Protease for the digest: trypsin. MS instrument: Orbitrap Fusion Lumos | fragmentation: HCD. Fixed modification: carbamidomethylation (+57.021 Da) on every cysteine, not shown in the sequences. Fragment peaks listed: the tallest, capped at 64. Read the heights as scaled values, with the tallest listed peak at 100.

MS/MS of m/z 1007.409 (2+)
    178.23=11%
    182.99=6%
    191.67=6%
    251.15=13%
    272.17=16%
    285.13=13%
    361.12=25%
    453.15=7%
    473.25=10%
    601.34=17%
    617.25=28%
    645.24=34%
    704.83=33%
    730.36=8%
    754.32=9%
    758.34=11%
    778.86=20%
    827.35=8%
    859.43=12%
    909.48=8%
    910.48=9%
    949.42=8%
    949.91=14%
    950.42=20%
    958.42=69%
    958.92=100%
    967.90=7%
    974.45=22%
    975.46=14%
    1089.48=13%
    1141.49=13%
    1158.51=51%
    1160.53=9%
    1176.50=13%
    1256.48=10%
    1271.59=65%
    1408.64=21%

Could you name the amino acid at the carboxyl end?
Arginine, written R.

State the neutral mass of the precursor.
2012.803 Da; that is (m/z − 1.00728) times 2.

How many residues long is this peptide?
Peptide length = 16 residues.

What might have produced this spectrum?
MNDFHIS[+79.9663]DDEEKNSPR
Probability: 0.99

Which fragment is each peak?
251.15 int. HI; 272.17 y2; 285.13 int. FH; 361.12 b3; 473.25 y4; 601.34 y5; 645.24 b5; 704.83 y12-H3PO4(2+); 758.34 b6; 827.35 y13(2+); 859.43 y7; 958.42 parent-H3PO4(2+); 958.92 parent-H3PO4(2+) M+1; 974.45 y8; 1089.48 y9; 1158.51 y10-H3PO4; 1256.48 y10; 1271.59 y11-H3PO4; 1408.64 y12-H3PO4